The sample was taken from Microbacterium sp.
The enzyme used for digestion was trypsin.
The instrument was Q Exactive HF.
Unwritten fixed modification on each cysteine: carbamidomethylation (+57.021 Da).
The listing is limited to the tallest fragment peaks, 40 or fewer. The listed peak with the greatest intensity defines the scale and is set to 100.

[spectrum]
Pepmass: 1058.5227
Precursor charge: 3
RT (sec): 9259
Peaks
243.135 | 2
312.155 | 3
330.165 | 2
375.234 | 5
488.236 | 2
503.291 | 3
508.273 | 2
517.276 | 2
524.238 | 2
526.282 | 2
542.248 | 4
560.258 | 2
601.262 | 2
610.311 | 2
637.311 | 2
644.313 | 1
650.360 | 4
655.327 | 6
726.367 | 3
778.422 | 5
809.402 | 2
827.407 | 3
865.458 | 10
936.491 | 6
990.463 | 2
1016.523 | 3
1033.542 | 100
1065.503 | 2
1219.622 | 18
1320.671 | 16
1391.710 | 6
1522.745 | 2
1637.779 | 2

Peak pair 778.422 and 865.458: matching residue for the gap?
They sit 87.036 apart, and that matches serine (S) (residue mass 87.032).

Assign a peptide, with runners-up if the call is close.
- ESLETLATYGVTTGLDMATWPASQFQSLR (high)

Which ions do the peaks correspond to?
243.135 (LE internal) | 312.155 (b3-H2O) | 330.165 (b3) | 375.234 (y3) | 503.291 (y4) | 508.273 (y9-H2O++) | 517.276 (y9++) | 542.248 (b5-H2O) | 560.258 (b5) | 610.311 (y10++) | 650.360 (y5) | 655.327 (b6-H2O) | 726.367 (b7-H2O) | 778.422 (y6) | 827.407 (b8-H2O) | 865.458 (y7) | 936.491 (y8) | 990.463 (b9-H2O) | 1016.523 (y9-NH3) | 1033.542 (y9) | 1065.503 (b10) | 1219.622 (y10) | 1320.671 (y11) | 1391.710 (y12) | 1522.745 (y13) | 1637.779 (y14)

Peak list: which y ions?
y3, y4, y5, y6, y7, y8, y9, y10, y11, y12, y13 and y14.

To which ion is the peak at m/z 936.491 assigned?
m/z 936.491: y8, the last 8 residues (ASQFQSLR), charge 1+.